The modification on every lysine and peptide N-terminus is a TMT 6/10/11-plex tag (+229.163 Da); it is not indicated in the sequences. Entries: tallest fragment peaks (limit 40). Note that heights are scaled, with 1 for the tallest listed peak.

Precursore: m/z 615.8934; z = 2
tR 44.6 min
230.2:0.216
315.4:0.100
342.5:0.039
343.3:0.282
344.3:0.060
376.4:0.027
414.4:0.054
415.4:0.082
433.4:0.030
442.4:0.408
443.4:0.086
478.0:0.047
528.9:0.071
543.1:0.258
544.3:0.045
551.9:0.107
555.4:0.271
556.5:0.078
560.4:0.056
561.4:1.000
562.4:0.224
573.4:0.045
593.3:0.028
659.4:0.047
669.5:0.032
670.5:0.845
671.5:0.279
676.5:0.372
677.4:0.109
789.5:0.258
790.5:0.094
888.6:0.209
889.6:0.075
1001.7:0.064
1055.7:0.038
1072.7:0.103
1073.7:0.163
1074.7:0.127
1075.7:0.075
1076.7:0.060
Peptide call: VLLDGQK, favoured, 75%; LVLDGQK, outside chance, 15%
The order of two neighbouring residues is in doubt.
Assignments (best match): y3 (561.4), b4 (670.5), b2 (442.4), y4 (676.5), b4+i (671.5), b3 (555.4), y5 (789.5), y3+i (562.4), y4+i (677.4), y5+i (790.5), b2+i (443.4), b3+i (556.5), a2 (414.4), y4-NH3 (659.4), y1 (376.4)

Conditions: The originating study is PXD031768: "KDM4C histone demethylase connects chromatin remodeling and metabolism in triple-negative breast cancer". The origin of the sample is Homo sapiens. Sample details: extract: KDM4C chromatin immunoprecipitation (RIME). The protease used was trypsin. These are CID spectra acquired on LTQ Orbitrap Velos. Fragment tolerance: 0.5 m/z.